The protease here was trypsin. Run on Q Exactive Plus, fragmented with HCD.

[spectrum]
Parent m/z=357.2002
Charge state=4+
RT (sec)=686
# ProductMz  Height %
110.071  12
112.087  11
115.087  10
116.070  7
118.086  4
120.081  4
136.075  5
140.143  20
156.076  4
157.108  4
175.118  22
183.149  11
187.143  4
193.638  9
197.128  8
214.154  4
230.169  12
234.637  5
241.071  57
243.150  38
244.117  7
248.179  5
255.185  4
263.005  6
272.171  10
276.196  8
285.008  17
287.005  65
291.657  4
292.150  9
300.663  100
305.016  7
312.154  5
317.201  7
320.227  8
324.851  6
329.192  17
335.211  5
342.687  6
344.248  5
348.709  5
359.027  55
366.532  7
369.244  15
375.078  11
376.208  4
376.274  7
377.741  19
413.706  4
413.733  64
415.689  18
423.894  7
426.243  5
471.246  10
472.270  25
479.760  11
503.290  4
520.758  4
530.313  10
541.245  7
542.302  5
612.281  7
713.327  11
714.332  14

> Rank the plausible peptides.
[TMT6plex]-RPIDDDRGPR, probability 0.99

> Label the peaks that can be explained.
112.087 -> imm R-NH3; 157.108 -> y1-H2O; 175.118 -> y1; 193.638 -> b1++; 230.169 -> cleaved tag; 234.637 -> y4-NH3++; 243.150 -> y4++; 272.171 -> y2; 291.657 -> y5-H2O++; 292.150 -> y5-NH3++; 300.663 -> y5++; 329.192 -> y3; 366.532 -> b7+++; 413.733 -> b5++; 415.689 -> y7++; 471.246 -> b6++; 520.758 -> y9++

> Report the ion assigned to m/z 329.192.
That peak, m/z 329.192, is y3: the last 3 residues (GPR), charge 1+.

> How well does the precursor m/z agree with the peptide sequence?
Calc. m/z 357.1995, error +2.1 ppm.